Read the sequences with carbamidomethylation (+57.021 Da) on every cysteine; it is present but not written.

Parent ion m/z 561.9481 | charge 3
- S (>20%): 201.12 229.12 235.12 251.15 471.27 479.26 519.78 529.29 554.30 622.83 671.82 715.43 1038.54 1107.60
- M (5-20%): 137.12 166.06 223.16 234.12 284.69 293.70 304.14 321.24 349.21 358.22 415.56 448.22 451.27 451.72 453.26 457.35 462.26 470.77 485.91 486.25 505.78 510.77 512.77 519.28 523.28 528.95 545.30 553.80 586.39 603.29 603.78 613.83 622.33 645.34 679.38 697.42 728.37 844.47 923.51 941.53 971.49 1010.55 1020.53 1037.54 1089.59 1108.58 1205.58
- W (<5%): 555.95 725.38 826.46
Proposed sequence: DLLHPS[Phospho]PEEEK[Label:13C(6)15N(2)]R[Label:13C(6)15N(4)]K[Label:13C(6)15N(2)]
Conf.: high
Mods: phosphorylation on S6, a heavy SILAC label on K11, a heavy SILAC label on R12 and a heavy SILAC label on K13
Monoisotopic mass: 1682.8239 Da
Precursor mass error: -0.9 ppm
Matched intensity: 71%
Protein's organism: Homo sapiens
Measured neutral mass: 1682.822 Da
Assigned peaks: 321.24 (y_2) | 457.35 (y_3) | 586.39 (y_4) | 293.70 (y_4(2+)) | 715.43 (y_5) | 358.22 (y_5(2+)) | 844.47 (y_6) | 941.53 (y_7) | 471.27 (y_7(2+)) | 1205.58 (y_9) | 603.29 (y_9(2+)) | 671.82 (y_10(2+)) | 448.22 (y_10(3+)) | 728.37 (y_11(2+)) | 485.91 (y_11(3+)) | 229.12 (b_2) | 479.26 (b_4) | 137.12 (y_1-H2O) | 284.69 (y_4-H2O(2+)) | 697.42 (y_5-H2O) | 349.21 (y_5-H2O(2+)) | 826.46 (y_6-H2O) | 923.51 (y_7-H2O) | 462.26 (y_7-H2O(2+)) | 1010.55 (y_8-H3PO4) | 505.78 (y_8-H3PO4(2+)) | 1107.60 (y_9-H3PO4) | 554.30 (y_9-H3PO4(2+)) | 622.83 (y_10-H3PO4(2+)) | 679.38 (y_11-H3PO4(2+)) | 645.34 (b_6-H3PO4) | 201.12 (a_2) | 451.27 (a_4) | 529.29 (prec-H3PO4(3+)) | 555.95 (prec-H2O(3+)) | 223.16 (internal LH-CO) | 235.12 (internal HP) | 251.15 (internal LH) | 486.25 (y_11(3+) M+1)

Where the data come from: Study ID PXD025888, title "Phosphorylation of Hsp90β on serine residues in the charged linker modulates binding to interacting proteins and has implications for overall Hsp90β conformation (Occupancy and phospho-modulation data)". Taxon: Homo sapiens. Acquired on Orbitrap Fusion.